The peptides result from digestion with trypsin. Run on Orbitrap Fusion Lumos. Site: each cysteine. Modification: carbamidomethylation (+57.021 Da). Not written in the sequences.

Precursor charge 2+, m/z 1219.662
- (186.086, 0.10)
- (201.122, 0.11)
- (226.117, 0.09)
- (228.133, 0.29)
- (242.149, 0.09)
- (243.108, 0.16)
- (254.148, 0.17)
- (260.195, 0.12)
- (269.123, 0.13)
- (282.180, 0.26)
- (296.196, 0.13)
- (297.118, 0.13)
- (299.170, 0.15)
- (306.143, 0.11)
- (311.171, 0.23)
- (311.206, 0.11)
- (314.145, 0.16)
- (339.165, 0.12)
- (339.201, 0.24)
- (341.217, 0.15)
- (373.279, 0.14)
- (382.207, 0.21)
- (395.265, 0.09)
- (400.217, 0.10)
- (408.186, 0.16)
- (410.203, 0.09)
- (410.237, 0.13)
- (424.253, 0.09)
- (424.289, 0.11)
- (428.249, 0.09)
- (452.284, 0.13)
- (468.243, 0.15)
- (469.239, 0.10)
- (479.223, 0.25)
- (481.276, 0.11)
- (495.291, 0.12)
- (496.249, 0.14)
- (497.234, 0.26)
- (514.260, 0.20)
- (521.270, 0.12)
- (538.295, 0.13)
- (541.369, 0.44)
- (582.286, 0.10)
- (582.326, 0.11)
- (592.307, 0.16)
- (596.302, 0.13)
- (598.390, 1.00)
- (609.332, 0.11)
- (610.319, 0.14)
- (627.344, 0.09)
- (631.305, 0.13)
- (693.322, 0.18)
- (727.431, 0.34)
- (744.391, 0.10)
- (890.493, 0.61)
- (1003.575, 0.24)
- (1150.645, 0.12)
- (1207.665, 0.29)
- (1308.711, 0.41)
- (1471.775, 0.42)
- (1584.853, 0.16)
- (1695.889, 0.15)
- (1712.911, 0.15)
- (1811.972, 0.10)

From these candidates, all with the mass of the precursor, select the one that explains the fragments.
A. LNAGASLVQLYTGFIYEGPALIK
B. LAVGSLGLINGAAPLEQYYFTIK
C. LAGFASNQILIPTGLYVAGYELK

The answer is A.

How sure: 0.98
Fragment ions: 186.086: NA internal, 201.122: SL internal, 226.117: GPA internal, 228.133: b2, 242.149: QL internal, 243.108: NAG internal, 260.195: y2, 282.180: PAL internal, 299.170: b3, 306.143: TGF internal, 314.145: NAGA internal, 339.165: b4-NH3, 339.201: GPAL internal, 341.217: LVQ internal, 373.279: y3, 395.265: PALI internal, 410.203: b5-NH3, 428.249: SLVQ internal, 496.249: b6-H2O, 497.234: b6-NH3, 514.260: b6, 541.369: y5, 598.390: y6, 609.332: b7-H2O, 610.319: b7-NH3, 627.344: b7, 727.431: y7, 890.493: y8, 1003.575: y9, 1150.645: y10, 1207.665: y11, 1308.711: y12, 1471.775: y13, 1584.853: y14, 1695.889: y15-NH3, 1712.911: y15, 1811.972: y16